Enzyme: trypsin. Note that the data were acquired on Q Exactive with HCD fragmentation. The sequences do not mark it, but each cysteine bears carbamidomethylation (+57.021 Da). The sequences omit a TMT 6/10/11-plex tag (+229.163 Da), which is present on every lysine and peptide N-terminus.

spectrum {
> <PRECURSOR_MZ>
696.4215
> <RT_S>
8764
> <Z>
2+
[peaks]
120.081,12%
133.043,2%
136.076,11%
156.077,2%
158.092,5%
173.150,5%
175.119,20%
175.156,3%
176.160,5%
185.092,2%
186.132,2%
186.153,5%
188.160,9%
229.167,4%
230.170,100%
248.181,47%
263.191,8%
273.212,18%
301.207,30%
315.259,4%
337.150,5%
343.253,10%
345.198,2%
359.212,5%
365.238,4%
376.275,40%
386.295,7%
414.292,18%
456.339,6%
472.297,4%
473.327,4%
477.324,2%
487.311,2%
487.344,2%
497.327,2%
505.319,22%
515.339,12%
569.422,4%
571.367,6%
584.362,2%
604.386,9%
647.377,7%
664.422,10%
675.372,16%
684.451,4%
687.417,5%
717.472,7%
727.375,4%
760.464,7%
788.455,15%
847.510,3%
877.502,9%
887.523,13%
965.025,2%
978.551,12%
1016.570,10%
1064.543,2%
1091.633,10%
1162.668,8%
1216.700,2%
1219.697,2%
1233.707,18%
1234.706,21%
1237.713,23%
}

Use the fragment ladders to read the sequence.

The precursor m/z of 696.4215 at charge 2+ translates to a neutral mass of 1390.828 Da.

The y series goes from the C-terminus, and its starting value is water plus a proton (19.018):
y1 376.275: +357.257 = K(+229.16)
y2 505.319: +129.044 = E
y3 604.386: +99.067 = V
y4 717.472: +113.086 = L/I
y5 877.502: +160.030 = C(+57.02)
y6 978.551: +101.049 = T
y7 1091.633: +113.082 = L/I
Intact peptide (MH+) less the final y ion: 300.20 = A with the terminal +229.16

We read the b series from the N-terminus, starting from a proton (1.007):
b1 301.207: +300.200 = A with the terminal +229.16
b2 414.292: +113.085 = L/I
b3 515.339: +101.047 = T
b4 675.372: +160.033 = C(+57.02)
b5 788.455: +113.083 = L/I
b6 887.523: +99.068 = V
b7 1016.570: +129.047 = E
What remains between the final b ion and the whole peptide (MH+, less water)? 357.26 = K(+229.16)

The peptide assignment is ALTCLVEK, for which the calculated mass is 1390.826 Da. Telling L from I takes more than these masses.

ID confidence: very high, 99%
Identified fragments: 230.170 is cleaved tag, 376.275 is y1, 301.207 is b1, 505.319 is y2, 414.292 is b2, 273.212 is a1, 675.372 is b4, 788.455 is b5, 887.523 is b6, 978.551 is y6, 515.339 is b3, 1091.633 is y7, 1016.570 is b7, 604.386 is y3, 877.502 is y5, 386.295 is a2, 647.377 is a4, 760.464 is a5, 717.472 is y4, 687.417 is p-H2O(2+), 487.311 is y2-H2O, 487.344 is a3, 133.043 is immonium C(cam), 497.327 is b3-H2O